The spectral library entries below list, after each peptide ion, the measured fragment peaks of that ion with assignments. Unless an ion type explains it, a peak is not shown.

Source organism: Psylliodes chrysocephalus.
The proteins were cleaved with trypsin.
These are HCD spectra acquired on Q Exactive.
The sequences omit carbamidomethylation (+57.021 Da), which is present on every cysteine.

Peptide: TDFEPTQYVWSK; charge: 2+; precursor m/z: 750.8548
120.081	89	Imm-F
129.102	18	y1-H2O+
136.076	27	Imm-Y
147.113	14	y1+
159.091	11	Imm-W
189.087	13	a2+
217.082	56	b2+
230.113	9	internal TQ
234.145	14	y2+
249.124	17	internal FE-CO
277.118	31	internal FE
327.167	10	internal PTQ
346.136	8	b3-H2O+
364.150	36	b3+
420.225	26	y3+
465.198	8	a4+
490.227	10	internal PTQY
493.192	12	b4+
504.761	39	y8++
519.294	14	y4+
589.298	13	internal PTQYV
682.358	10	y5+
775.373	7	internal PTQYVW
810.412	8	y6+
911.467	9	y7+
990.506	6	y8-H2O+
1008.516	100	y8+
1119.548	6	y9-H2O+
1137.552	13	y9+
1284.623	6	y10+
Est. probability: 0.99

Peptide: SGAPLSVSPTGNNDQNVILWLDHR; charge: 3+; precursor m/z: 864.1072
183.149	42	internal PL-CO
211.144	25	internal PL
216.098	13	b3+
280.165	23	internal PLS-H2O
298.176	28	internal PLS
312.178	81	y2+
313.147	20	b4+
397.244	12	internal PLSV
398.241	13	a5+
426.235	21	b5+
427.202	20	y3+
484.276	18	internal PLSVS
513.269	11	b6+
540.290	38	y4+
594.325	13	b7-H2O+
726.369	61	y5+
792.406	25	y21+++
839.453	63	y6+
847.423	12	y14++
937.964	20	y16-NH3++
946.476	100	y16++
952.540	54	y7+
980.990	12	y17-H2O++
981.481	22	y17-NH3++
989.991	93	y17++
1039.522	18	y18++
1051.603	16	y8+
1074.518	16	y19-NH3++
1083.041	37	y19++
1139.587	11	y20++
1165.653	15	y9+
1188.118	13	y21++
1293.717	11	y10+
Est. probability: 0.99